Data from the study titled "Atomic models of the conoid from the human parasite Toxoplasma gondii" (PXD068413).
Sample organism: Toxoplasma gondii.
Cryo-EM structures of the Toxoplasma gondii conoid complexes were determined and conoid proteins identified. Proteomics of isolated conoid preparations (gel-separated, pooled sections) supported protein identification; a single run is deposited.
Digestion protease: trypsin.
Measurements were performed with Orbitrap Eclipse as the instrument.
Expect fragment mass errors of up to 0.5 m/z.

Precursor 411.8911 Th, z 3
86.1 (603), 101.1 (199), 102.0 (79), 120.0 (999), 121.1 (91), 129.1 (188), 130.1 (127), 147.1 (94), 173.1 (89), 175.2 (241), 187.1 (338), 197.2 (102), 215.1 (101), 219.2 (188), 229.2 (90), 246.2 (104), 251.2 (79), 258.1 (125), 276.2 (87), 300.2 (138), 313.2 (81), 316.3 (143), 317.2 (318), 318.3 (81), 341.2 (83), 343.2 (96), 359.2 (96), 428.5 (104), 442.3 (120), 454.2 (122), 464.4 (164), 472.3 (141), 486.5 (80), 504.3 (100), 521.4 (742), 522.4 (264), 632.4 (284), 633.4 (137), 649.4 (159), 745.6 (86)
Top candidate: LTAGELQGFAAR
Certainty: 99%
Mods: none
Chemical formula: C54H88N16O17
Monoisotopic mass: 1232.6513 Da
Explained intensity: 72%
Organism: Toxoplasma gondii
Order taken from the database: L1-T2, A3-G4
Assigned peaks: 175.2 y1, 246.2 y2, 317.2 y3, 464.4 y4, 521.4 y5, 649.4 y6, 215.1 b2, 343.2 b4, 472.3 b5, 229.2 y2-NH3, 300.2 y3-NH3, 504.3 y5-NH3, 632.4 y6-NH3, 197.2 b2-H2O, 454.2 b5-H2O, 187.1 a2, 258.1 a3, 86.1 Imm-L/I, 120.0 Imm-F, 522.4 y5 M+1, 633.4 y6-NH3 M+1